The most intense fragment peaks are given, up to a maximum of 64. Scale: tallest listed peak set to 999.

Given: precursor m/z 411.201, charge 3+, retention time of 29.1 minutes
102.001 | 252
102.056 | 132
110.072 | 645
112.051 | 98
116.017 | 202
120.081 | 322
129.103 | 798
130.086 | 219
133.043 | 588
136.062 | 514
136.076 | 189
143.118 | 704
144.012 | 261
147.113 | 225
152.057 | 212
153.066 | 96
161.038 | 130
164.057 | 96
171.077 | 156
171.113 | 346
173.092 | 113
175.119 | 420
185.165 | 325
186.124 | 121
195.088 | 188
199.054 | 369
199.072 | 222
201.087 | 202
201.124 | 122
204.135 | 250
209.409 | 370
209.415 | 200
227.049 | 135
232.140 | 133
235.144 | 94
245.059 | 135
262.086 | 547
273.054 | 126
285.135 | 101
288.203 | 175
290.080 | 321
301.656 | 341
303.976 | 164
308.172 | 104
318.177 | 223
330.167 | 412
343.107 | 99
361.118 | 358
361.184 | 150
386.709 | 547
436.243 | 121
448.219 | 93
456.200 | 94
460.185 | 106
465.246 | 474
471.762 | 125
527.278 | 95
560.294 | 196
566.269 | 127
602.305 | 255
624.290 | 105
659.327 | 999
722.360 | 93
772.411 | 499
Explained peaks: y_1 (147.113) | y_2 (204.135) | y_3 (318.177) | y_4 (465.246) | y_5 (602.305) | y_5^2 (301.656) | y_6 (659.327) | y_6^2 (330.167) | y_7 (772.411) | y_7^2 (386.709) | y_8^2 (436.243) | y_9^2 (471.762) | b_2 (290.080) | b_3 (361.118) | b_4 (460.185) | y_1-H2O (129.103) | y_1-NH3 (130.086) | y_2-H2O (186.124) | y_4-NH3 (448.219) | y_10-H2O^2 (527.278) | b_3-H2O (343.107) | a_1 (133.043) | a_2 (262.086) | internal-AV-CO (143.118) | internal-AV (171.113) | internal-EA-CO (173.092) | internal-GH (195.088) | internal-EA (201.087) | internal-HF (285.135) | internal-IGH (308.172) | internal-GHFN (456.200) | E immonium (102.056) | H immonium (110.072) | F immonium (120.081)
Proposed peptides:
#1 C[Carbamidomethyl]EAVIGHFNGK: 0.99
Modified residues: carbamidomethylation on C1; Intensity explained: 65%; Bond coverage: 9 of 10; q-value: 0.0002; Source protein: RNA-binding motif, single-stranded-interacting protein 1 (Rbms1, Q91W59); Location: 194-204; Measured neutral mass: 1230.581 Da

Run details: Taxonomy: Mus musculus. The peptides result from digestion with trypsin. Frag. method: HCD.